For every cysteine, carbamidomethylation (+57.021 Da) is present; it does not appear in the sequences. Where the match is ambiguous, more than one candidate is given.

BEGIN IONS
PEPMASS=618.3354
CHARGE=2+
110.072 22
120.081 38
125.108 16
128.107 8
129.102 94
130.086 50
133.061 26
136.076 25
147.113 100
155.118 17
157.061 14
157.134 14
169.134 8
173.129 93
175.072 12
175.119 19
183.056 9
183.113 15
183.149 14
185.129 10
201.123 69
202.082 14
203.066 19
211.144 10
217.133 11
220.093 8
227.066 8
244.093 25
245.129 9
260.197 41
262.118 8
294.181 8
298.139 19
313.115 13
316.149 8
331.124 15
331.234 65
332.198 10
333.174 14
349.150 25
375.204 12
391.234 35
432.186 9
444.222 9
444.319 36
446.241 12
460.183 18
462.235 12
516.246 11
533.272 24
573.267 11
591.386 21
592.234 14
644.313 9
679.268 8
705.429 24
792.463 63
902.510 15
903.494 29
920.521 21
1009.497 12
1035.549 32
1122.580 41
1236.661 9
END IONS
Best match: LSDQSNFLAIK (99%)
Mods: none
Precursor mass error: +0.4 ppm
Bonds covered: 10 of 10
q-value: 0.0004
Measured neutral mass: 1234.656 Da
Stretches of unproven order: none
Annotation:
- imm. F, 120.081
- y1-H2O+, 129.102
- y1-NH3+, 130.086
- y1+, 147.113
- LA-CO internal, 157.134
- a2+, 173.129
- SD-CO internal, 175.072
- b2-H2O+, 183.113
- LA internal, 185.129
- b2+, 201.123
- SN internal, 202.082
- SD internal, 203.066
- DQ internal, 244.093
- y2+, 260.197
- NF internal, 262.118
- b3-H2O+, 298.139
- SDQ-H2O internal, 313.115
- b3+, 316.149
- SDQ internal, 331.124
- y3+, 331.234
- FLA internal, 332.198
- SNF internal, 349.150
- NFL internal, 375.204
- y4+, 444.319
- NFLA internal, 446.241
- SNFL internal, 462.235
- y5+, 591.386
- y6+, 705.429
- y7+, 792.463
- y8-H2O+, 902.510
- y8-NH3+, 903.494
- y8+, 920.521
- y9+, 1035.549
- y10+, 1122.580

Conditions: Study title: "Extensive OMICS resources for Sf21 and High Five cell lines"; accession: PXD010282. The study's record names Spodoptera frugiperda and Trichoplusia ni. Sample conditions: strain: Sf21; material: cells; extract: tryptic peptides, high pH reversed-phase prefractionated; method: MaxQuant Andromeda peak list, HCD FTMS. Enzyme used for proteolysis: trypsin. Fragments with a clear isotope pattern were recalculated as singly charged ions.